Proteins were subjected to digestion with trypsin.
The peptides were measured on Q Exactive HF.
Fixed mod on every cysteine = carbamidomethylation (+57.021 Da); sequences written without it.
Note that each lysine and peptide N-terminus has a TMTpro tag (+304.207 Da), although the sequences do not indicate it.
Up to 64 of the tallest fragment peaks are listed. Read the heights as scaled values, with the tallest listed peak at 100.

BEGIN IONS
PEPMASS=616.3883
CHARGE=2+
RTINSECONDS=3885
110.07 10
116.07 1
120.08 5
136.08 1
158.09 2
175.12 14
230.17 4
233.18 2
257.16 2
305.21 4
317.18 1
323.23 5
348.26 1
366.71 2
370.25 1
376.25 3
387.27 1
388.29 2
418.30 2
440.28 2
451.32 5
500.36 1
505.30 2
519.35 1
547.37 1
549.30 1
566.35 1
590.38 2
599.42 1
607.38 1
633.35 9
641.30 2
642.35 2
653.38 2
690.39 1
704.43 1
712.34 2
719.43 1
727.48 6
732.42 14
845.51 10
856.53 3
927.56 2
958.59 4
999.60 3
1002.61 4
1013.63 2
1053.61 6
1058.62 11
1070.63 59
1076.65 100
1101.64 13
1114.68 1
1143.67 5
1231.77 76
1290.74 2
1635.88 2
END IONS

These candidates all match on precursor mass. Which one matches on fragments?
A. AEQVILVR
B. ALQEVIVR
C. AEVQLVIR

A (AEQVILVR). The counts of b and y ions that match are 12 for A, 6 for B and 9 for C.

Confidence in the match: 0.99
Interpreted peaks: y1-17 (158.09), y1 (175.12), y2-17 (257.16), tag ion (305.21), a1 (348.26), y3-17 (370.25), b1 (376.25), y3 (387.27), y4 (500.36), b2 (505.30), y5 (599.42), precursor-18^2+ (607.38), b3 (633.35), a4 (704.43), y6 (727.48), b4 (732.42), b5 (845.51), y7 (856.53), b6 (958.59), precursor (1231.77)